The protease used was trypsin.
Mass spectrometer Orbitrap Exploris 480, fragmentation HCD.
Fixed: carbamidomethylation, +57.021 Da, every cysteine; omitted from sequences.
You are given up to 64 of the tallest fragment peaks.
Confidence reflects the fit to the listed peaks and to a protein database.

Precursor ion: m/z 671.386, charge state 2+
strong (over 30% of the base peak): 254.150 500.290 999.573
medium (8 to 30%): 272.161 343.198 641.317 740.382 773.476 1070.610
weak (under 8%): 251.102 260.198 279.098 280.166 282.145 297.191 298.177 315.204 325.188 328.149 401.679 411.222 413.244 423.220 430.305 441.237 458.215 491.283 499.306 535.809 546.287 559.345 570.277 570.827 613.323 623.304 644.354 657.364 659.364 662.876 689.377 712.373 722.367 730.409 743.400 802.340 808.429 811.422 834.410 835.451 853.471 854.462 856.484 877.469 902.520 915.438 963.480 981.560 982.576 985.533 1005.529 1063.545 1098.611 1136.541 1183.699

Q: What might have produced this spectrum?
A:
#1 GTLAPETLEAVLK, probability 0.99

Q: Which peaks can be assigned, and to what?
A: b3-H2O at 254.150, y2 at 260.198, b3 at 272.161, a4 at 315.204, b4-H2O at 325.188, int. PET at 328.149, b4 at 343.198, int. LAPE at 411.222, y4 at 430.305, int. PETL at 441.237, y9-H2O(2+) at 491.283, y9(2+) at 500.290, y10(2+) at 535.809, y5 at 559.345, int. PETLE at 570.277, int. PETLEA at 641.317, p-NH3(2+) at 662.876, y7 at 773.476, y8 at 902.520, y9-H2O at 981.560, y9 at 999.573, y10 at 1070.610, y11 at 1183.699
Probably co-isolated: RGDAAEMALLELVDRPEK (3+, m/z 671.69): y7 at 856.484, b9 at 915.438, y8 at 985.533, y9 at 1098.611